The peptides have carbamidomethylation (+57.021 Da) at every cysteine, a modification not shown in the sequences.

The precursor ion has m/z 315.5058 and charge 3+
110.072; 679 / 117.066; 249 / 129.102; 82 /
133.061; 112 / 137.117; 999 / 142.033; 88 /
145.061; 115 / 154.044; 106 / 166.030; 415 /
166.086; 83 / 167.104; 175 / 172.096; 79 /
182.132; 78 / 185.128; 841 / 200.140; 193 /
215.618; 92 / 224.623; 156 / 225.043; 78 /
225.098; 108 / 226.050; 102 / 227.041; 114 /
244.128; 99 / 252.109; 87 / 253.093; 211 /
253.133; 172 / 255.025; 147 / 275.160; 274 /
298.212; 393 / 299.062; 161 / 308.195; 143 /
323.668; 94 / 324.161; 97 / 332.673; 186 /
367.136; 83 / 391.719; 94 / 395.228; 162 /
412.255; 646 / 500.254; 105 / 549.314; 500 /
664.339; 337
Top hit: GSK[Label:13C(6)15N(2)]DHNIR[Label:13C(6)15N(4)]
Match confidence: confident
Modified residues: a heavy SILAC label on K3 and a heavy SILAC label on R8
Mass error: +0.1 ppm
Matched intensity: 58%
Bonds covered: 6 of 7
From protein: DNA-dependent protein kinase catalytic subunit (PRKDC, P78527)
Residues: 4083-4090
Organism: Homo sapiens
Peaks accounted for:
m/z 110.072: imm(H)
m/z 117.066: a2
m/z 145.061: b2
m/z 185.128: y1
m/z 225.098: int DH-CO
m/z 252.109: int HN
m/z 253.093: int DH
m/z 275.160: y4++
m/z 298.212: y2
m/z 323.668: y5-H2O++
m/z 324.161: y5-NH3++
m/z 332.673: y5++
m/z 367.136: int DHN
m/z 391.719: y6-H2O++
m/z 395.228: y3-NH3
m/z 412.255: y3
m/z 549.314: y4
m/z 664.339: y5

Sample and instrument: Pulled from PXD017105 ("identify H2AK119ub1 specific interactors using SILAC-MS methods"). The sample is from Homo sapiens. Conditions of this sample: strain: HEK293T; material: nuclear extract pull-down; extract: mononucleosome pull-down, in-gel digest; bait: H2AK119ub1 mononucleosome and unmodified H2A mononucleosome mixed. Digestion enzyme: trypsin. Fragmentation by HCD; spectra measured on Q Exactive.